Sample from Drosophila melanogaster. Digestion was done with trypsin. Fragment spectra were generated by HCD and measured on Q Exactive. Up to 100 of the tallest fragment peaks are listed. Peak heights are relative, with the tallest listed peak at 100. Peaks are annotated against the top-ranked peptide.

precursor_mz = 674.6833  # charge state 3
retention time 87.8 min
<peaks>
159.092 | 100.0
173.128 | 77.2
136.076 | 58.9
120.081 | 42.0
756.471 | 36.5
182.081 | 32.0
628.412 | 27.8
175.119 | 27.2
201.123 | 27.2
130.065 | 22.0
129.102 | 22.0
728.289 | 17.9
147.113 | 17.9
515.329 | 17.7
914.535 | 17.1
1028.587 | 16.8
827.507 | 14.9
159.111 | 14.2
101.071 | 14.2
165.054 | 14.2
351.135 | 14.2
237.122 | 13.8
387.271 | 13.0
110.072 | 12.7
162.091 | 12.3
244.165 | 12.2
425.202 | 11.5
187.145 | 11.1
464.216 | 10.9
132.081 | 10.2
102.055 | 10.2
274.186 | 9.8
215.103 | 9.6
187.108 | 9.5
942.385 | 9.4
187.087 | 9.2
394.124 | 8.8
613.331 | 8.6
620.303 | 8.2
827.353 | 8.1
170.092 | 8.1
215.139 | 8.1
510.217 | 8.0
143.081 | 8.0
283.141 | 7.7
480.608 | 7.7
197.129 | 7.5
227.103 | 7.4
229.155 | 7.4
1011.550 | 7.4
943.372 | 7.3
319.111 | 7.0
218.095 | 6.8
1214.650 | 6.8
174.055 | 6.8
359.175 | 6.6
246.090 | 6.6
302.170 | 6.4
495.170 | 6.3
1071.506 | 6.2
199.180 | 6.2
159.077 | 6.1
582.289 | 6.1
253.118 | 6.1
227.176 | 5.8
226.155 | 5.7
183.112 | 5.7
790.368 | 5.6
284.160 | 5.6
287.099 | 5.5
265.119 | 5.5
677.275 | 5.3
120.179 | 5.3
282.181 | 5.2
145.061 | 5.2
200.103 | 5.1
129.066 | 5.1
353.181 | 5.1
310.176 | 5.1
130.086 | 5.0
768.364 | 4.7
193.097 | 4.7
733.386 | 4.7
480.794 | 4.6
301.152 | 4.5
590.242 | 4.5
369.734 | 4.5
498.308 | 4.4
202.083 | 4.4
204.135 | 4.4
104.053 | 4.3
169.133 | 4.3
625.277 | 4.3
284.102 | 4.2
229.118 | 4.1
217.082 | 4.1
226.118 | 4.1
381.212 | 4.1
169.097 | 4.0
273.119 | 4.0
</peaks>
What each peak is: 101.071 imm. Q, 136.076 imm. Y, 159.077 int SA, 159.092 imm. W, 173.128 a2, 175.119 y1, 183.112 b2-H2O, 187.145 int LT-CO, 197.129 int LT-H2O, 200.103 int AQ, 201.123 b2, 202.083 int NS, 215.139 int LT, 229.118 int DL, 237.122 int TY-CO, 265.119 int TY, 273.119 int NSA, 274.186 y2, 284.160 b3-H2O, 302.170 b3, 387.271 y3, 394.124 int YDD, 495.170 int TYDD, 498.308 y4-NH3, 515.329 y4, 628.412 y5, 677.275 b6-H2O, 756.471 y6, 790.368 b7-H2O, 827.507 y7, 914.535 y8, 1011.550 y9-NH3, 1028.587 y9
Peptide call: SLTYDDLWNSAQLQLVR [99%]
Modified residues: none | Formula: C90H140N24O29 | Mass error: +3.1 ppm | Share of listed intensity explained: 50% | Backbone bonds with an ion: 11 of 16 | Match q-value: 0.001 | Residues whose order the peaks leave open: S1-L2, Y4-W8